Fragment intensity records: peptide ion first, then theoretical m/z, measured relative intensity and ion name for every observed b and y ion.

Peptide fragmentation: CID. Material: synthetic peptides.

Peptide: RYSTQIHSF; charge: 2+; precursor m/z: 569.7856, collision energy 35
166.086 1 y1
252.134 1 y4 2+
253.118 6 y2
316.164 1 y5 2+
318.659 1 b5 2+
320.172 1 b2
375.201 1 b6 2+
390.177 19 y3
407.204 1 b3
443.730 92 b7 2+
487.246 100 b8 2+
503.261 3 y4
508.251 2 b4
631.320 1 y5
636.310 16 b5
732.367 2 y6
749.394 83 b6
819.400 1 y7
886.453 13 b7
973.485 1 b8
982.463 1 y8

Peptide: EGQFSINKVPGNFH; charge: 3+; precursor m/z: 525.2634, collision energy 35
152.076 1 y2 2+
156.077 4 y1
187.071 1 b2
209.098 1 y3 2+
286.135 25 y5 2+
303.145 1 y2
315.130 1 b3
335.669 1 y6 2+
417.188 2 y3
452.730 4 b8 2+
456.738 8 y8 2+
462.198 2 b4
474.210 5 y4
502.264 29 b9 2+
513.280 13 y9 2+
549.230 1 b5
550.790 2 b10 2+
556.796 4 y10 2+
571.262 100 y5
579.301 6 b11 2+
630.330 5 y11 2+
636.323 2 b12 2+
662.314 4 b6
670.331 2 y6
694.359 11 y12 2+
709.857 6 b13 2+
722.870 2 y13 2+
776.357 1 b7
798.426 1 y7
904.452 3 b8
912.469 1 y8
1003.521 3 b9
1112.585 1 y10
1157.595 1 b11

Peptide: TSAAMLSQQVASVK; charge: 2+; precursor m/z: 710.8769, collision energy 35
246.181 5 y2
260.124 3 b3
331.161 8 b4
333.213 54 y3
380.222 1 y7 2+
404.250 32 y4
462.202 15 b5
480.280 1 y9 2+
503.319 21 y5
545.800 4 y10 2+
575.286 33 b6
581.318 5 y11 2+
616.837 7 y12 2+
631.377 26 y6
660.353 2 y13 2+
662.318 10 b7
759.436 29 y7
790.376 12 b8
846.468 100 y8
918.435 13 b9
959.552 58 y9
1017.503 34 b10
1088.541 66 b11
1090.593 30 y10
1161.630 8 y11
1175.573 12 b12
1232.667 3 y12
1274.641 22 b13

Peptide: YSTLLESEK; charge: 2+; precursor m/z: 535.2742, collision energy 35
251.103 25 b2
276.155 2 y2
352.150 4 b3
359.703 3 y6 2+
363.187 15 y3
410.227 6 y7 2+
453.743 1 y8 2+
465.234 8 b4
492.230 33 y4
578.318 8 b5
605.314 67 y5
707.361 6 b6
718.398 37 y6
794.393 1 b7
819.446 100 y7
906.478 18 y8
923.436 2 b8

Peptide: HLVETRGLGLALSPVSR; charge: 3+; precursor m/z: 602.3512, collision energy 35
175.119 1 y1
229.640 1 y4 2+
240.134 1 b4 2+
251.150 16 b2
262.151 1 y2
273.156 1 y5 2+
350.219 2 b3
361.219 1 y3
368.709 1 b6 2+
421.758 1 y8 2+
450.269 1 y9 2+
453.761 2 b8 2+
458.272 4 y4
479.261 2 b4
482.272 1 b9 2+
535.322 1 y11 2+
538.814 7 b10 2+
545.304 6 y5
574.333 10 b11 2+
580.309 1 b5
613.372 1 y12 2+
630.875 5 b12 2+
658.388 5 y6
663.896 14 y13 2+
674.391 4 b13 2+
728.418 15 y14 2+
729.425 5 y7
772.451 1 b15 2+
777.952 100 y15 2+
793.432 1 b7
815.967 1 b16 2+
834.494 33 y16 2+
842.509 1 y8
899.531 2 y9
906.516 1 b8
963.537 1 b9
1012.615 1 y10
1069.636 1 y11
1076.621 1 b10
1147.658 1 b11
1260.742 1 b12
1347.774 1 b13

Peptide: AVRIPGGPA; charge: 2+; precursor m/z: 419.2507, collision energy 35
171.113 9 b2
187.108 49 y2
244.129 11 y3
269.179 1 b5 2+
301.151 3 y4
326.200 4 b7 2+
327.214 18 b3
334.198 1 y7 2+
374.727 75 b8 2+
383.732 9 y8 2+
398.203 98 y5
440.298 100 b4
511.287 14 y6
537.351 4 b5
594.372 17 b6
651.394 85 b7
667.389 47 y7
748.446 1 b8
766.457 1 y8

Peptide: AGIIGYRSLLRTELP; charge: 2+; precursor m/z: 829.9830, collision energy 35
242.150 2 b3
355.234 1 b4
366.214 1 b7 2+
412.255 2 b5
421.261 1 y7 2+
459.245 1 y4
542.827 2 y9 2+
575.319 1 b6
600.864 22 b11 2+
615.346 6 y5
624.359 3 y10 2+
651.388 11 b12 2+
652.870 1 y11 2+
715.909 92 b13 2+
728.430 7 y6
731.420 10 b7
772.451 100 b14 2+
794.464 7 y14 2+
818.452 5 b8
841.514 1 y7
928.546 17 y8
931.536 6 b9
1044.620 11 b10
1200.721 1 b11
1301.769 1 b12
1304.732 1 y11
1417.816 1 y12
1543.896 1 b14

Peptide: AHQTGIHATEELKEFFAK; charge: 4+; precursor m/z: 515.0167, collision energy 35
147.113 1 y1
169.085 1 b3 2+
183.113 1 y3 2+
209.103 26 b2
218.150 3 y2
248.119 1 b5 2+
249.130 2 b7 3+
257.146 1 y6 3+
306.491 1 b9 3+
321.168 1 y5 2+
337.162 6 b3
349.505 1 b10 3+
365.218 6 y3
373.191 12 b7 2+
385.216 8 y6 2+
392.520 1 b11 3+
408.709 5 b8 2+
414.552 4 y10 3+
430.214 3 b12 3+
438.210 3 b4
438.231 3 y11 3+
441.758 59 y7 2+
459.233 7 b9 2+
483.917 15 y12 3+
495.231 10 b5
506.279 100 y8 2+
512.287 1 y4
521.612 2 y13 3+
523.754 9 b10 2+
564.950 4 b15 3+
570.800 10 y9 2+
588.276 34 b11 2+
608.315 19 b6
613.972 16 b16 3+
621.324 12 y10 2+
637.651 9 b17 3+
641.329 25 y5
644.818 14 b12 2+
656.843 41 y11 2+
662.674 10 y17 3+
708.865 4 b13 2+
725.372 13 y12 2+
745.374 3 b7
769.424 7 y6
773.386 2 b14 2+
781.914 1 y13 2+
810.425 6 y14 2+
816.411 2 b8
846.921 3 b15 2+
860.949 2 y15 2+
882.508 3 y7
917.459 1 b9
924.978 1 y16 2+
993.508 1 y17 2+
1011.551 1 y8
1046.501 1 b10
1140.594 1 y9
1175.544 1 b11
1241.641 1 y10
1288.628 1 b12